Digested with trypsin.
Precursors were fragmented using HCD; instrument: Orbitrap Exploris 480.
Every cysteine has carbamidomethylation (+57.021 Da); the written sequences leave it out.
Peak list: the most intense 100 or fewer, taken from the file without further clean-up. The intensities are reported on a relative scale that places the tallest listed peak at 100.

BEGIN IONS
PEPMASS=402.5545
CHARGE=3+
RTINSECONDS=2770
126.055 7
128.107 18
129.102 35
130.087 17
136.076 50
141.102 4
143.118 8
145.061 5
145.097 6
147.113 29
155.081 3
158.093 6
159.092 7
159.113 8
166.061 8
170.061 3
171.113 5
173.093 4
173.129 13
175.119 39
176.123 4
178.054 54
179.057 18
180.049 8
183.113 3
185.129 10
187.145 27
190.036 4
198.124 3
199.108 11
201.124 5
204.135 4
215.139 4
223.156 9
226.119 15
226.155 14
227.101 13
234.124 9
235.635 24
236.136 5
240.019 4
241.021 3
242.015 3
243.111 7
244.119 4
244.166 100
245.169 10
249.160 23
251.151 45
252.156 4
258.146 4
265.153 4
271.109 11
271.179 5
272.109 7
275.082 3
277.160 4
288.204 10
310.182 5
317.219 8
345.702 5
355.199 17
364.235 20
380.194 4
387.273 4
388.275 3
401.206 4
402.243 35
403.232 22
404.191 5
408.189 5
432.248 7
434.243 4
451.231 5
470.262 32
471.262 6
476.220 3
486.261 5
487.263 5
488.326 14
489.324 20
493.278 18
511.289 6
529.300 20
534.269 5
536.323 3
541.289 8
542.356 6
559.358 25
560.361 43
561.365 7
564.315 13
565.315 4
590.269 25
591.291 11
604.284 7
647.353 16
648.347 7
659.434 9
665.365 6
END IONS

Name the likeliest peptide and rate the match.
LHIEATAPEPK [high]

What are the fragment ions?
129.102 is y1-H2O, 130.087 is y1-NH3, 147.113 is y1, 223.156 is a2, 226.155 is y2-H2O, 235.635 is y4^2, 236.136 is y4^2 isotope, 244.166 is y2, 245.169 is y2 isotope, 251.151 is b2, 252.156 is b2 isotope, 355.199 is y3-H2O, 364.235 is b3, 380.194 is int(HIE), 451.231 is int(HIEA), 470.262 is y4, 471.262 is y4 isotope, 493.278 is b4, 536.323 is a5, 564.315 is b5, 565.315 is b5 isotope, 647.353 is b6-H2O, 665.365 is b6

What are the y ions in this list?
y1, y2 and y4.

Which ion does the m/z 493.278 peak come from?
The peak at m/z 493.278 is b4: the first 4 residues (LHIE), charge 1+.

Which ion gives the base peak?
Identity of m/z 244.166: y2 - the last 2 residues (PK), charge 1+.